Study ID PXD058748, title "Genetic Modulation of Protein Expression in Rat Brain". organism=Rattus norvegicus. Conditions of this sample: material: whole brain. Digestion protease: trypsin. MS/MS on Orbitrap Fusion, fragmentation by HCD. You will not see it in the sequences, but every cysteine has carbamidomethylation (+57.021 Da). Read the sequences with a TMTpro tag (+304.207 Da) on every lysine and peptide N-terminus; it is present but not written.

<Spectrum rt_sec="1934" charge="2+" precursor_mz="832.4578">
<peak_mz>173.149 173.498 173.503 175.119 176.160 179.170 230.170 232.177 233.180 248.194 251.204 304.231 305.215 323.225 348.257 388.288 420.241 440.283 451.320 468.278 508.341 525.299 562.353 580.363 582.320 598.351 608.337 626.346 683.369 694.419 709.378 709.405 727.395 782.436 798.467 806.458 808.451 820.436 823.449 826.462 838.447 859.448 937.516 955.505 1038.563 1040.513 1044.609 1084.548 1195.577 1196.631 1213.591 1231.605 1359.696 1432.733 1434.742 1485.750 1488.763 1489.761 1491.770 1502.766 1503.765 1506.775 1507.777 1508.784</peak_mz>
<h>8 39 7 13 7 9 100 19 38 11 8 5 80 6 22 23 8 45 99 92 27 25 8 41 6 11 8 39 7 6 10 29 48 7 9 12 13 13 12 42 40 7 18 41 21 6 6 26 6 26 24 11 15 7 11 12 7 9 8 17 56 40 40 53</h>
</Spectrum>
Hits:
* YGTTVEEEK: 99%
PTMs: only the fixed ones
Molecular formula: C61[13C]14H120N12[15N]4O25
Calculated mass: 1662.8962 Da
Explained intensity: 54%
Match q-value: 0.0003
Taxon: Rattus norvegicus
Peak annotations: y1 = 451.320, y2 = 580.363, y3 = 709.405, y4 = 838.447, y5 = 937.516, y6 = 1038.563, y8 = 1196.631, b1 = 468.278, b2 = 525.299, b3 = 626.346, b4 = 727.395, b5 = 826.462, b6 = 955.505, b7 = 1084.548, b8 = 1213.591, y2-H2O = 562.353, y4-H2O = 820.436, b3-H2O = 608.337, b4-H2O = 709.378, b5-H2O = 808.451, b8-H2O = 1195.577, a1 = 440.283, a3 = 598.351, a5 = 798.467, precursor-H2O++ = 823.449, whole tag = 305.215